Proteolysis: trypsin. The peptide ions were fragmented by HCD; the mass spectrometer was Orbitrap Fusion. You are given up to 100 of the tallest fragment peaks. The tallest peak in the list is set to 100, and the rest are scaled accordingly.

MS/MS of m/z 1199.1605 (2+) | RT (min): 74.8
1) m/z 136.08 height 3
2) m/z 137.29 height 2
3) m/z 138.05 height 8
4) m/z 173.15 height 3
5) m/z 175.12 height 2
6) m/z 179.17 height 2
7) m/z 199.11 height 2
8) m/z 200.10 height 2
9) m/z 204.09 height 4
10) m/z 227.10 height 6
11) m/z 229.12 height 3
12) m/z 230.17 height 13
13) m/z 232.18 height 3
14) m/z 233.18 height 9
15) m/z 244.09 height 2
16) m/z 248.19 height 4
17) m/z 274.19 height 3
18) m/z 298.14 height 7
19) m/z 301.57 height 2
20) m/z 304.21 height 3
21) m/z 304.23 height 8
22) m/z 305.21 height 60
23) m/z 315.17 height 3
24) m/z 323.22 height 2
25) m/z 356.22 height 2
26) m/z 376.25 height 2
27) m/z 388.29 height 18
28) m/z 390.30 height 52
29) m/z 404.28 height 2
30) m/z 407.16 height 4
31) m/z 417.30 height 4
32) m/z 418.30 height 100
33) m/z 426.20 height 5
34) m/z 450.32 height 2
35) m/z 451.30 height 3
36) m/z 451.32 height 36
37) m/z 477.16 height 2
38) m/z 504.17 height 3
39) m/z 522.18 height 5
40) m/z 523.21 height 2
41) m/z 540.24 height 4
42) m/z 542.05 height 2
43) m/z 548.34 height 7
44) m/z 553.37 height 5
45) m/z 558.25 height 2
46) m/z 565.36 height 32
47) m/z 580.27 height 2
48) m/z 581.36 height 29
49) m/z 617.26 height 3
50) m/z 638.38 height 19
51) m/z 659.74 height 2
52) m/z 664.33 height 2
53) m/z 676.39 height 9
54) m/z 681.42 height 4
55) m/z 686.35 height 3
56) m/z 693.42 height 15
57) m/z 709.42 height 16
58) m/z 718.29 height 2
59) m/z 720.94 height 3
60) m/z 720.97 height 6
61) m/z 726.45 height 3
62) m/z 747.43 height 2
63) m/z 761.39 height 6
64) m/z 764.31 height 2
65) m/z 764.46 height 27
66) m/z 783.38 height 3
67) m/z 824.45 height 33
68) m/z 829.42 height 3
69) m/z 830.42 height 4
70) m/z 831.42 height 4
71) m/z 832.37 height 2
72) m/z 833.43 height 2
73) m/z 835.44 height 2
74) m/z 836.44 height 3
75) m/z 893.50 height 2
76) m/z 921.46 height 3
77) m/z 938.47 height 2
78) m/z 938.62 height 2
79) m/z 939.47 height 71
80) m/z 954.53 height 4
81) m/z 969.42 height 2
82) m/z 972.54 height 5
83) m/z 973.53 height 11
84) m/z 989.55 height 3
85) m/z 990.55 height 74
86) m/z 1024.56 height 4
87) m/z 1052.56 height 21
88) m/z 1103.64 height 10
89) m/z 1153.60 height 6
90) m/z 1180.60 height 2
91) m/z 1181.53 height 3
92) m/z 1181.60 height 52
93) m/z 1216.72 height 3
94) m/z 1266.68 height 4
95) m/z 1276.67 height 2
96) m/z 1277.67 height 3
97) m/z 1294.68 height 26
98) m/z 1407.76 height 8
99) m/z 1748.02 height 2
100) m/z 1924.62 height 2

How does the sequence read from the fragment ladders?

The precursor sits at m/z 1199.1605 with charge 2+, so the neutral mass is 2396.306 Da.

The y series is read from the C-terminus and starts from water plus a proton (19.018):
y1 451.32: +432.30 = K(+304.21)
y2 565.36: +114.04 = N
y3 693.42: +128.06 = Q
y4 764.46: +71.04 = A
y5 893.50: +129.04 = E
y6 990.55: +97.05 = P
y7 1103.64: +113.09 = L/I
y8 1216.72: +113.08 = L/I
Beyond the last y ion, up to the whole peptide (MH+): 1180.59 = a gap (residues unknown)

From the N-terminus, the b series, with one proton (1.007) as its origin:
b1 418.30: +417.29 = L/I with the terminal +304.21
b2 581.36: +163.06 = Y
b3 638.38: +57.02 = G
b4 709.42: +71.04 = A
b5 824.45: +115.03 = D
b6 939.47: +115.02 = D
b7 1052.56: +113.09 = L/I
b8 1181.60: +129.04 = E
b9 1294.68: +113.08 = L/I
b10 1407.76: +113.08 = L/I

The matching peptide is (tmtpro)-IYGADDIELLPEAQNK(tmtpro); 2396.308 Da is its calculated mass. The masses do not tell L from I, so that choice is not read from the ladders.

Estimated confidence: very high, 99%
Matched peaks:
m/z 418.30: b1
m/z 990.55: y6
m/z 939.47: b6
m/z 305.21: tag ion
m/z 1181.60: b8
m/z 390.30: a1
m/z 451.32: y1
m/z 824.45: b5
m/z 565.36: y2
m/z 581.36: b2
m/z 764.46: y4
m/z 1294.68: b9
m/z 1052.56: b7
m/z 638.38: b3
m/z 709.42: b4
m/z 693.42: y3
m/z 973.53: y6-NH3
m/z 1103.64: y7
m/z 676.39: y3-NH3
m/z 1407.76: b10
m/z 298.14: int(PEA)
m/z 548.34: y2-NH3
m/z 227.10: int(PE)
m/z 1153.60: a8
m/z 972.54: y6-H2O
m/z 553.37: a2
m/z 426.20: int(PEAQ)
m/z 681.42: a4
m/z 407.16: int(YGAD)
m/z 1024.56: a7
m/z 540.24: int(PEAQN)
m/z 1266.68: a9
m/z 921.46: b6-H2O
m/z 136.08: imm Y
m/z 1277.67: b9-H2O 13C
m/z 229.12: int(DI)
m/z 836.44: y12-NH3(2+)
m/z 1216.72: y8
m/z 893.50: y5
m/z 747.43: y4-NH3
m/z 200.10: int(AQ)
m/z 244.09: int(GAD)
m/z 1276.67: b9-H2O
m/z 356.22: int(IEL)
m/z 199.11: int(PE-CO)